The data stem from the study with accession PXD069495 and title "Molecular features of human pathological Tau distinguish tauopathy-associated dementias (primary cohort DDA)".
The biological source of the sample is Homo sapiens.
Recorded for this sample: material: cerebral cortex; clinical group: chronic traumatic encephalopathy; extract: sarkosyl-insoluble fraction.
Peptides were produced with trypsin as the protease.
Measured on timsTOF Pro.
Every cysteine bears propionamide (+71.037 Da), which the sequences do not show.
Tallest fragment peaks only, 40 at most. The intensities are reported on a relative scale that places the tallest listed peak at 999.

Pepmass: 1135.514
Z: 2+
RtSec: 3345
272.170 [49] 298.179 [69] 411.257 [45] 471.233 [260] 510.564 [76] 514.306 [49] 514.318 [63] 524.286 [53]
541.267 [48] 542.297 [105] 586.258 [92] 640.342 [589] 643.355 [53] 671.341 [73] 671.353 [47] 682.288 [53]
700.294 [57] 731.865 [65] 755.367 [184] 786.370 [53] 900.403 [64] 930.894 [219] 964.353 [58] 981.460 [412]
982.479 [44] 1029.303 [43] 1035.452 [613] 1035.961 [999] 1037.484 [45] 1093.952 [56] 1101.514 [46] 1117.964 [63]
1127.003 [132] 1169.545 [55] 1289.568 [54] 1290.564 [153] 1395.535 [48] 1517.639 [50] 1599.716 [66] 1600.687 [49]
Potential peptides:
* SIPIMEDGGGGSSTPEDPAEAPR	99%
Matched intensity: 67%
Bond coverage: 12 of 22
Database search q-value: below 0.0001
Stretches of unproven order: S1-I2, G10-S12, S13-T14, P15-E16, P18-A21, P22-R23
Ions assigned: y2 = 272.170; y6 = 640.342; y7 = 755.367; y9 = 981.460; y11 = 1169.545; y21++ = 1035.452; b3 = 298.179; b4 = 411.257; b5 = 542.297; b6 = 671.341; b7 = 786.370; b9 = 900.403; b14 = 1289.568; b5-H2O = 524.286; a5 = 514.306; p-NH3++ = 1127.003; y21++ M+1 = 1035.961